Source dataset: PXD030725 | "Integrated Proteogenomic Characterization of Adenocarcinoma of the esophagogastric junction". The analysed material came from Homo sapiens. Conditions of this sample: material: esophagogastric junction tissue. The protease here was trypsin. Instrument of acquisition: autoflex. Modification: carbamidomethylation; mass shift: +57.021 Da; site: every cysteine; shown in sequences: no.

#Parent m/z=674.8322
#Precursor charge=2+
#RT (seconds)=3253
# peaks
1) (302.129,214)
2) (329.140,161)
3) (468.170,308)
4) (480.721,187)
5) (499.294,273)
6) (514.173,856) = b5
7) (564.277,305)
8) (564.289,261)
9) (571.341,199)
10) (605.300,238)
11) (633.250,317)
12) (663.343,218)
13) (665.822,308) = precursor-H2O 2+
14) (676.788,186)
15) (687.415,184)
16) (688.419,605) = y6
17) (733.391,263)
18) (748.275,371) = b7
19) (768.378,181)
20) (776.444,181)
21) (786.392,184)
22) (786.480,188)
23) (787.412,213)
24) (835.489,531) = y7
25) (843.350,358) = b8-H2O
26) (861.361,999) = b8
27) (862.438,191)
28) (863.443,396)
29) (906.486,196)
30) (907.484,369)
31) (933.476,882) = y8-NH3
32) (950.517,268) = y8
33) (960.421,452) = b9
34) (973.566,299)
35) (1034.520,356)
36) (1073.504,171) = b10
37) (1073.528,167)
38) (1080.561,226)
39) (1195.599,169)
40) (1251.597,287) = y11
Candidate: PGDEDFSIVLEK
Estimated probability: 0.99
Chemical formula: C60H93N13O22; Calculated mass: 1347.6558 Da; Mass error: -4.4 ppm; Intensity explained: 48%; Bond coverage: 8 of 11; Taxon: Homo sapiens